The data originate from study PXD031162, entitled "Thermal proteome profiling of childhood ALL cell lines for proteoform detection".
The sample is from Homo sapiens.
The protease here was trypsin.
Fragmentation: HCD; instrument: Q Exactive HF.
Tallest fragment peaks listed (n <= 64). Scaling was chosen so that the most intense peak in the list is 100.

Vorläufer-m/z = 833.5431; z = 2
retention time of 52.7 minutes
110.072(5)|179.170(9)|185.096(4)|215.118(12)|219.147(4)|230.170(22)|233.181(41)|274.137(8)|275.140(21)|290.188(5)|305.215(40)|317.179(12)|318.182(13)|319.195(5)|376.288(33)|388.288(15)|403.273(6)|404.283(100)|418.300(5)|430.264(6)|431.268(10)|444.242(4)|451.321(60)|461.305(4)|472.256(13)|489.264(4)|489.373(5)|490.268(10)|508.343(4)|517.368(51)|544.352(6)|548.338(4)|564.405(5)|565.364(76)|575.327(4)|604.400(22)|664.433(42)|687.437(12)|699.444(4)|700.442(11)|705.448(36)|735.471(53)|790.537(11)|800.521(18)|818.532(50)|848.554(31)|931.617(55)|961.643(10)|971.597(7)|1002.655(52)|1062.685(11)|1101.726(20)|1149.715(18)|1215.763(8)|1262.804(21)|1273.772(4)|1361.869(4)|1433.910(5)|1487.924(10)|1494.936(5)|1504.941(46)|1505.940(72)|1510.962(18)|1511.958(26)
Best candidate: (+304.21)-VLSTLLAVNK(+304.21)
P(correct): 99%
Other contenders: none
Elemental formula: C64[13C]14H138N14[15N]4O20; Monoisotopic mass: 1665.0686 Da; Precursor error: +1.8 ppm; Intensity explained: 64%; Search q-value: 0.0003; Source protein: Rho guanine nucleotide exchange factor 6 (ARHGEF6, Q15052); Precursor neutral mass: 1665.072 Da
Ions assigned:
- 451.32: y1
- 565.36: y2
- 664.43: y3
- 735.47: y4
- 848.55: y5
- 961.64: y6
- 1062.69: y7
- 1149.72: y8
- 1262.80: y9
- 404.28: b1
- 517.37: b2
- 604.40: b3
- 705.45: b4
- 818.53: b5
- 931.62: b6
- 1002.66: b7
- 1101.73: b8
- 1215.76: b9
- 548.34: y2-NH3
- 687.44: b4-H2O
- 800.52: b5-H2O
- 376.29: a1
- 489.37: a2
- 790.54: a5
- 305.22: tag ion